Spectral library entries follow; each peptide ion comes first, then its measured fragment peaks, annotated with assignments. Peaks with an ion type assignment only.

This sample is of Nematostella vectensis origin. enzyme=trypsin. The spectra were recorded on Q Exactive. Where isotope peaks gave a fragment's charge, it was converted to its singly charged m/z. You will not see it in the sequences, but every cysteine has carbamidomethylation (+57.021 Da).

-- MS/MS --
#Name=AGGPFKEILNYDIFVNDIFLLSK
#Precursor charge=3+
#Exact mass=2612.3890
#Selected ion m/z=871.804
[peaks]
199.1813|91 = IL-CO internal
201.1231|117 = LS internal
216.1363|95 = y2-H2O+
227.1757|83 = IL internal
228.1348|191 = LN internal
229.1168|101 = DI internal
234.1442|214 = y2+
261.1584|156 = IF internal
278.1116|173 = NY internal
343.1614|313 = NDI internal
347.2275|132 = y3+
393.1407|129 = NYD internal
460.3157|186 = y4+
514.2833|371 = b10++
607.3810|330 = y5+
644.8107|175 = b12-NH3++
687.3401|254 = b7+
720.4694|90 = y6+
800.4263|739 = b8+
913.5066|667 = b9+
949.5289|872 = y8+
1027.5494|389 = b10+
1048.6141|762 = y9+
1195.6794|1000 = y10+
1305.6418|811 = b12+
How sure: almost certain